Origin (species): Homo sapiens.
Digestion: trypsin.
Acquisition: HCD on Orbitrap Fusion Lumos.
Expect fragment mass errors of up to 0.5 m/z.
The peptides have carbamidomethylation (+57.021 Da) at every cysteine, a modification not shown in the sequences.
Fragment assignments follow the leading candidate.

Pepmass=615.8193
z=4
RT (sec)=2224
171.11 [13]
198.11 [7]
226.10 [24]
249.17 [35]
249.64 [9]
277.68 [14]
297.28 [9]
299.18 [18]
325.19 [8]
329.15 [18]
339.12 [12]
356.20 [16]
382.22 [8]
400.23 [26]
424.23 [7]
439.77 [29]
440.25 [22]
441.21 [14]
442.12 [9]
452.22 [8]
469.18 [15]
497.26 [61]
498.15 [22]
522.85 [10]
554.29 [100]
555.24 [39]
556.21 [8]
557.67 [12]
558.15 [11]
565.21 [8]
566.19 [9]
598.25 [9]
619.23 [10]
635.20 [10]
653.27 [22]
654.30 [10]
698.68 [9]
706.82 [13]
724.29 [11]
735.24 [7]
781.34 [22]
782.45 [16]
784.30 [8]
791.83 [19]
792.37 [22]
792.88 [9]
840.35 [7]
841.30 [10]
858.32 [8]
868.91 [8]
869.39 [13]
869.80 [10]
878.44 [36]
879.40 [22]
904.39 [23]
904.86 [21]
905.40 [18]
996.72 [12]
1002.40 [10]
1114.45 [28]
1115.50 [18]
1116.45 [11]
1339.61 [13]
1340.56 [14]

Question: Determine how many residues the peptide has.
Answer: A total of 27 residues.

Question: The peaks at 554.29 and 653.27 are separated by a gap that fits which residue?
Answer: The gap comes to 98.98. The residue that fits is valine (V), residue mass 99.07.

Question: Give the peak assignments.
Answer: {"b2": 171.11, "y5++": 249.17, "y6++": 277.68, "b3": 299.18, "y3": 329.15, "b4-NH3": 339.12, "b4": 356.20, "y4-H2O": 382.22, "y4": 400.23, "b5-NH3": 452.22, "b5": 469.18, "y5": 497.26, "y5 isotope": 498.15, "y6": 554.29, "y6 isotope": 555.24, "b6": 566.19, "b13++": 598.25, "y7": 653.27, "y7 isotope": 654.30, "b17++": 784.30, "b20++": 904.39, "y22++": 996.72}

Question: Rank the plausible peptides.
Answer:
1. GLQGLPGIAGHHGDQGAPGSVGPAGPR	0.99